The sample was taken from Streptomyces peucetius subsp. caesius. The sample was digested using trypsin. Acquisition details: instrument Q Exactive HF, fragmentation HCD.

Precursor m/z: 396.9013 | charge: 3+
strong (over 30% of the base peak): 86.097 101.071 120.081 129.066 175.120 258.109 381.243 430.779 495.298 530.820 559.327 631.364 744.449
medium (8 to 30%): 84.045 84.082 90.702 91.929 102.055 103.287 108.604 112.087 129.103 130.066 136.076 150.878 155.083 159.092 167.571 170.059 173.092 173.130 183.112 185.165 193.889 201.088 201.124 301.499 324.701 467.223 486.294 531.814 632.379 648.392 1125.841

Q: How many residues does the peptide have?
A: Residue count: 11.

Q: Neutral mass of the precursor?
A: Neutral mass: 1187.682 Da; formula: (m/z − 1.00728) × 3.

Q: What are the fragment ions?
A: y1 (175.120); y5 (648.392); y5 2+ (324.701); y6 2+ (381.243); y7 2+ (430.779); y8 2+ (495.298); y9 2+ (530.820); y10 2+ (559.327); b2 (129.066); y5-NH3 (631.364); y6-NH3 (744.449); y8-H2O 2+ (486.294); a2 (101.071); internal AE-CO (173.092); internal AE (201.088); internal GAE (258.109); Imm-E-H2O (84.045); Imm-L/I (86.097); Imm-E (102.055); Imm-R-NH3 (112.087); Imm-F (120.081)

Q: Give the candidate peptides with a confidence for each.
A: AGAEVLGFLRR
Chance of being right: 0.99